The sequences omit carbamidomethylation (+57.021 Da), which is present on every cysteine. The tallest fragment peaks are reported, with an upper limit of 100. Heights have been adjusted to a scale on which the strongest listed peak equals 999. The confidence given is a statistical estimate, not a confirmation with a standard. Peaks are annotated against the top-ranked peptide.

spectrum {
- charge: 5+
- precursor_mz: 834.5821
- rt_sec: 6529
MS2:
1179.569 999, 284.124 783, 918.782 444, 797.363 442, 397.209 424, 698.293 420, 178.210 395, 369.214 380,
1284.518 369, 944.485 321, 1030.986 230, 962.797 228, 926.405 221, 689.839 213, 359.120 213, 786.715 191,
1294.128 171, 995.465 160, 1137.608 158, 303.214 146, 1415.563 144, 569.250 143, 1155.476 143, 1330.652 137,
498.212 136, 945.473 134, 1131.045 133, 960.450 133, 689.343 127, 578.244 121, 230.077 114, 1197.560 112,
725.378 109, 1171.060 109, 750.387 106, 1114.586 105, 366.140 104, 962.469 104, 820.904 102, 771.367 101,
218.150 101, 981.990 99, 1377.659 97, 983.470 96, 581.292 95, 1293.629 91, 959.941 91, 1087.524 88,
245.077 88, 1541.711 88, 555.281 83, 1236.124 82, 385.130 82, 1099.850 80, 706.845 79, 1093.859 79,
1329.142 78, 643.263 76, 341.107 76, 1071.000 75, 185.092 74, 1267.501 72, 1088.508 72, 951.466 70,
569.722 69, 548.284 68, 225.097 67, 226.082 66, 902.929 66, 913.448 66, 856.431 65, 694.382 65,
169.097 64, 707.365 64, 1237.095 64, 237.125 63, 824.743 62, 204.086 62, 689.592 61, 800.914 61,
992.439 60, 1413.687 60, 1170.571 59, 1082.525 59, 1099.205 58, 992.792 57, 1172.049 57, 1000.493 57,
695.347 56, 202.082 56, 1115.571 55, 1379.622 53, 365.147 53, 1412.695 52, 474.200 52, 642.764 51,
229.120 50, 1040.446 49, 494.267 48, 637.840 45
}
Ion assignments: 218.150 = y2 +AK; 581.292 = y5 +YAE; 695.347 = y6 +N; 983.470 = y8 +CK; 1082.525 = y9 +V; 1197.560 = y10 +D; 1412.695 = y12 +SK; 706.845 = y12²⁺; 1541.711 = y13 +E; 771.367 = y13²⁺; 820.904 = y14²⁺ +V; 959.941 = y16²⁺ +DY; 995.465 = y17²⁺ +A; 1030.986 = y18²⁺ +A; 1087.524 = y19²⁺ +L; 1131.045 = y20²⁺ +S; 1179.569 = y21²⁺ +P; 786.715 = y21³⁺; 1236.124 = y22²⁺ +L; 1293.629 = y23²⁺ +D; 1329.142 = y24²⁺ +A; 1377.659 = y25²⁺ +P; 918.782 = y25³⁺; 962.469 = y26³⁺ +M; 225.097 = b2 +SH; 385.130 = b3 +C; 498.212 = b4 +L; 569.250 = b5 +A; 698.293 = b6 +E; 797.363 = b7 +V; 926.405 = b8 +E; 1040.446 = b9 +N; 1155.476 = b10 +D; 578.244 = b10²⁺; 1284.518 = b11 +E; 642.764 = b11²⁺; 1415.563 = b12 +M; 1170.571 = y21-H2O²⁺; 1171.060 = y21-NH3²⁺; 569.722 = b10-NH3²⁺; 1267.501 = b11-NH3; 169.097 = int PA; 185.092 = int PS; 202.082 = int ND-CO; 229.120 = int EV; 230.077 = int ND; 245.077 = int DE; 284.124 = int PAD; 341.107 = int END-H2O; 359.120 = int END; 369.214 = int PSLA; 397.209 = int PADL; 474.200 = int CLAE; 555.281 = int PSLAAD; 643.263 = b11²⁺+i; 960.450 = y16²⁺+i; 962.797 = y26³⁺+i; 1294.128 = y23²⁺+i; 1413.687 = y12+i
Candidate: SHCLAEVENDEMPADLPSLAADYVESKDVCKNYAEAK - confident
Formula: C176H274N46O65S3 | Calculated monoisotopic mass: 4167.8711 Da | Intensity explained: 71% | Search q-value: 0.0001 | Measured neutral mass: 4167.874 Da

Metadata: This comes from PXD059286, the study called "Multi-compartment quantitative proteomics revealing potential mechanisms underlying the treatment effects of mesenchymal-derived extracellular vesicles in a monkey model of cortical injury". The sample was taken from Macaca mulatta. Aged female rhesus monkeys received a cortical injury to the hand area of primary motor cortex and were given intravenous vehicle (PBS) or mesenchymal stromal cell-derived extracellular vesicles; brain tissue, CSF and plasma proteomes were profiled over time. These runs are depleted plasma collected 14 days after injury, before the second infusion, from six monkeys. Sample details: material: depleted plasma; health: cortical injury of primary motor cortex; time: 14 days after injury (before second infusion). Protease for the digest: trypsin. How were the spectra acquired? On Orbitrap Fusion Lumos, using HCD.